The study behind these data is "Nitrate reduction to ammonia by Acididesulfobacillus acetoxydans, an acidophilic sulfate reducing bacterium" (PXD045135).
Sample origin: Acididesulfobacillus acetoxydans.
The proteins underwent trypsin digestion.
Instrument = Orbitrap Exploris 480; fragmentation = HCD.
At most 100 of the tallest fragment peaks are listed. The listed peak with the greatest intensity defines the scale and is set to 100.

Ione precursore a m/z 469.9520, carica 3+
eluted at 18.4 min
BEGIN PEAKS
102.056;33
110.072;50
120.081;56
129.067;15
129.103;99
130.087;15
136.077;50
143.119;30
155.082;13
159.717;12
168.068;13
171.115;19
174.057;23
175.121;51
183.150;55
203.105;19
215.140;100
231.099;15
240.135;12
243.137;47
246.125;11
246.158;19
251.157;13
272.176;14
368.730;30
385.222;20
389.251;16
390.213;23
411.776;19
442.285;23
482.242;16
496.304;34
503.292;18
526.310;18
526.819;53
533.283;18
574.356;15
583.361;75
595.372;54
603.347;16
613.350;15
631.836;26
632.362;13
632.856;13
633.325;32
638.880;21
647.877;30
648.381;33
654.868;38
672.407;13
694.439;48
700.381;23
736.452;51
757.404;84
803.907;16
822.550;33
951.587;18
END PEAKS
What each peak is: 102.056 E immonium; 110.072 H immonium; 175.121 y1; 215.140 a2; 243.137 b2; 246.158 y2; 411.776 y7^2; 496.304 y4; 526.819 y9^2; 574.356 y10-H2O^2; 583.361 y10^2; 595.372 y5; 638.880 y11-H2O^2; 647.877 y11^2; 648.381 y11^2 iso1; 694.439 y6; 822.550 y7; 951.587 y8
Best match: LELTEKVVHIAR
Match confidence: 99%
Monoisotopic mass: 1406.8245 Da | Precursor mass error: +6.8 ppm | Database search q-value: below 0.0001 | Organism: Acididesulfobacillus acetoxydans | Neutral mass: 1406.834 Da